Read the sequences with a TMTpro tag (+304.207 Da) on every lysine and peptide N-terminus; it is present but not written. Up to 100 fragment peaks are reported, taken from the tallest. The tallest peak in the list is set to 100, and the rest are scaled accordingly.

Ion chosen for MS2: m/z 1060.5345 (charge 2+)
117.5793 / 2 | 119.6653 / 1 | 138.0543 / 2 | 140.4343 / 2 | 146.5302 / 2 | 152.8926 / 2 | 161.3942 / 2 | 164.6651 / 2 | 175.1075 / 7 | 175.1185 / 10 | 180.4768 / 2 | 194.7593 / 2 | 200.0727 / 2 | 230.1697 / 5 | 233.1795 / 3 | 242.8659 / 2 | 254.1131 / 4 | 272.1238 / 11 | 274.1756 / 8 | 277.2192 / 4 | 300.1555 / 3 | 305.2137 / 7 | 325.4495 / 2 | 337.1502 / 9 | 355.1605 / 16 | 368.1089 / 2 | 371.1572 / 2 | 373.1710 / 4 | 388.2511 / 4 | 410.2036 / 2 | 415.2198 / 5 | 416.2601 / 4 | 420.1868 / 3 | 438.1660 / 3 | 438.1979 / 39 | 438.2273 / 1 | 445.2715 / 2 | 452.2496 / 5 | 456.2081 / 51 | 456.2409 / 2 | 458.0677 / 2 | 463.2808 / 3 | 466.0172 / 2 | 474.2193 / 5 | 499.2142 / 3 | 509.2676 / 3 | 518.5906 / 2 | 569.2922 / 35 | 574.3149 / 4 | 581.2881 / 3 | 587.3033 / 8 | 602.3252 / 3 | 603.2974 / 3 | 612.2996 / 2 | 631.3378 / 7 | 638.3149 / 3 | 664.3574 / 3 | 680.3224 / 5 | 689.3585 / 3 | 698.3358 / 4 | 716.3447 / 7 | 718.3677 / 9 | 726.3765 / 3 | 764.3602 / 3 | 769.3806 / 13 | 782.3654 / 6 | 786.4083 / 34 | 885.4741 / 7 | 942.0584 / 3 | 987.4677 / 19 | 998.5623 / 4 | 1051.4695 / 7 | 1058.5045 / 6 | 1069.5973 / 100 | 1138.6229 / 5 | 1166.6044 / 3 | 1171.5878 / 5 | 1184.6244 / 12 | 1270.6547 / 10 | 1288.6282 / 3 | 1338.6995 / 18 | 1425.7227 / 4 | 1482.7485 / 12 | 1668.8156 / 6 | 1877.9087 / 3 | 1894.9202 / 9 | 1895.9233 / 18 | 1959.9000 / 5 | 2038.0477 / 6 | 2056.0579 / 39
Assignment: M(+15.99)GQ(+0.98)GSPGDALVPSGEQLR, 0.99
Modified residues: oxidation on M1 and deamidation on Q3
Formula: C82[13C]7H147N23[15N]2O32S
Monoisotopic mass: 2119.0540 Da
Backbone bonds with an ion: 14 of 17
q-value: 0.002
Order not shown by the fragments: P6-G7, G14-E15, Q16-L17
Annotated peaks: 175.12 = y1, 416.26 = y3, 602.33 = y5, 689.36 = y6, 786.41 = y7, 885.47 = y8, 998.56 = y9, 1069.60 = y10, 1184.62 = y11, 1338.70 = y13, 1425.72 = y14, 1482.75 = y15, 1668.82 = y17, 452.25 = b1, 509.27 = b2, 638.31 = b3, 782.37 = b5, 1051.47 = b8, 769.38 = y7-NH3, 1166.60 = y11-H2O, 445.27 = b2-CH4SO, 574.31 = b3-CH4SO, 631.34 = b4-CH4SO, 718.37 = b5-CH4SO, 764.36 = b5-H2O, 987.47 = b8-CH4SO, 1058.50 = b9-CH4SO, 1171.59 = b10-CH4SO, 1270.65 = b11-CH4SO, 300.16 = internal-DAL, 371.16 = internal-Q(+0.98)GSP, 499.21 = internal-PSGEQ, 612.30 = internal-PSGEQL, 305.21 = cleaved tag

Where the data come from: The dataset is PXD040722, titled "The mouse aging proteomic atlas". Taxon: Mus musculus. Conditions of this sample: strain: C57BL/6J; genotype: wild type; mixed in run: ages 6, 15, 24 and 30 months. Protein cleavage by trypsin. Which instrument? Orbitrap Fusion Lumos.